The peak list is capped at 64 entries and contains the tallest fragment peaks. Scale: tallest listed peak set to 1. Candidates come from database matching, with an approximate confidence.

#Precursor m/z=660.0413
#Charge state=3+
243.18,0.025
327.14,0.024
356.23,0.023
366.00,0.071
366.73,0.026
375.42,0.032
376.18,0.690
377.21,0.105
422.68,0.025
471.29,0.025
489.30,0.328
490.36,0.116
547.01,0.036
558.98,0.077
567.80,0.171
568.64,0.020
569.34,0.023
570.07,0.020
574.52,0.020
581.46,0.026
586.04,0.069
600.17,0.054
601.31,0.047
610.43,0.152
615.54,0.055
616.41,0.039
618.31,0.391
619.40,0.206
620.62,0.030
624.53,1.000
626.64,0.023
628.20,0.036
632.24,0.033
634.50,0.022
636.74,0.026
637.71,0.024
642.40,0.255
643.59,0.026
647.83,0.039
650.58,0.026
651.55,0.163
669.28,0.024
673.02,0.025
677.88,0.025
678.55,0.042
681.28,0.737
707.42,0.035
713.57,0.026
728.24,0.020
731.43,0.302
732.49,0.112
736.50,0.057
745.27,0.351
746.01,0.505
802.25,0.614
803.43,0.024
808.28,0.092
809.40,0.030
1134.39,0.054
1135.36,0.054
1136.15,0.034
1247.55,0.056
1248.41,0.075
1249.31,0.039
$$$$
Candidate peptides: {"(tmt)-LGFC(cam)TPNDIIELK(tmt)": "99%"}
PTMs: a TMT 6/10/11-plex tag on the N-terminus, carbamidomethylation on C4 and a TMT 6/10/11-plex tag on K13
Molecular formula: C84[13C]8H150N18[15N]2O25S
Theoretical neutral mass: 1977.1011 Da
Precursor error: +0.5 ppm
Bonds covered: 6 of 12
Taxon: Saccharomyces cerevisiae
Order not fixed by the main ion series: L1-T5, P6-D8
Peak assignments: y1 = 376.18 | y1 M+1 = 377.21 | y5++ = 422.68 | y2 = 489.30 | y2 M+1 = 490.36 | b8++ = 567.80 | y3 = 618.31 | y3 M+1 = 619.40 | b9++ = 624.53 | b10++ = 681.28 | y4 = 731.43 | y4 M+1 = 732.49 | b11++ = 745.27 | b12++ = 802.25 | b5 = 808.28 | b8 = 1134.39 | b9 = 1247.55

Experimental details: Organism of origin: Saccharomyces cerevisiae. Sample details: run type: fraction series; method: TMT 2-plex, multinotch SPS-MS3, Orbitrap Fusion; fraction: super-fraction 12. Fragment m/z values are accurate only to about 0.5.